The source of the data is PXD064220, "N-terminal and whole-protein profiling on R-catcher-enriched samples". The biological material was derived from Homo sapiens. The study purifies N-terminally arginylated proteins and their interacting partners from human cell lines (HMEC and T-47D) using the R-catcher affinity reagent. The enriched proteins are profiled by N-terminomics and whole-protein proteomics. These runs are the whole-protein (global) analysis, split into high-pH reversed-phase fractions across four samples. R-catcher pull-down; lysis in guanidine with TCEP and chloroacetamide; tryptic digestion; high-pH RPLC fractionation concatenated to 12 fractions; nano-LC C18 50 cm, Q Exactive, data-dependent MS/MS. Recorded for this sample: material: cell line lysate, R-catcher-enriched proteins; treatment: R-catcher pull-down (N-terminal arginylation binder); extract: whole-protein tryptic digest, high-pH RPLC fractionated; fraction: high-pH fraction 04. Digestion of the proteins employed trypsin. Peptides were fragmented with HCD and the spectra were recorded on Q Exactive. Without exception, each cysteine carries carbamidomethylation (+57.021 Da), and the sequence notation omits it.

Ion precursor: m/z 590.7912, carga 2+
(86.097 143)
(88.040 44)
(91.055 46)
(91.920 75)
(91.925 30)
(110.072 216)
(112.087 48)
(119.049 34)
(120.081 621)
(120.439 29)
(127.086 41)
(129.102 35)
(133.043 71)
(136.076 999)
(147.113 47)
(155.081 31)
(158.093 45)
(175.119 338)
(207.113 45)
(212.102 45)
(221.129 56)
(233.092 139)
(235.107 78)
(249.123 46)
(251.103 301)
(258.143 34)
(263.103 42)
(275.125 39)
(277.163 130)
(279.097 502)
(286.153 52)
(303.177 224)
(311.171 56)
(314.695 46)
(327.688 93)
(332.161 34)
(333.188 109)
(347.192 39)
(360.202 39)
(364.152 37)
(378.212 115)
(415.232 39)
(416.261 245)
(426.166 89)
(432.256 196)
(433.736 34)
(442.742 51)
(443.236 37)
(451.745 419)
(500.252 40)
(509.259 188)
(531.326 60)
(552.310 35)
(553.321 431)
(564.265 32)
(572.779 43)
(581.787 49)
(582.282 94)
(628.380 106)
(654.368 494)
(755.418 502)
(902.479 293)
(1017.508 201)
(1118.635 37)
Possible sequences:
1) YDFTTHIQR: 0.99
Elemental formula: C53H77N15O16
Monoisotopic mass: 1179.5673 Da
Mass error: +0.5 ppm
Explained intensity: 82%
Bonds covered: 8 of 8
Taxon: Homo sapiens
Order taken from the database: none
Marked peaks:
y1	175.12
y2	303.18
y3	416.26
y4	553.32
y4^2	277.16
y5	654.37
y5^2	327.69
y6	755.42
y6^2	378.21
y7	902.48
y7^2	451.75
y8	1017.51
y8^2	509.26
b2	279.10
b3	426.17
y1-NH3	158.09
y2-NH3	286.15
y7-H2O^2	442.74
y7-NH3^2	443.24
y8-H2O^2	500.25
a2	251.10
p-H2O^2	581.79
p-NH3^2	582.28
int(FT-CO)	221.13
int(DF-CO)	235.11
int(FT)	249.12
int(DF)	263.10
int(DFT)	364.15
imm(L/I)	86.10
imm(D)	88.04
imm(H)	110.07
imm(R-NH3)	112.09
imm(F)	120.08
imm(Y)	136.08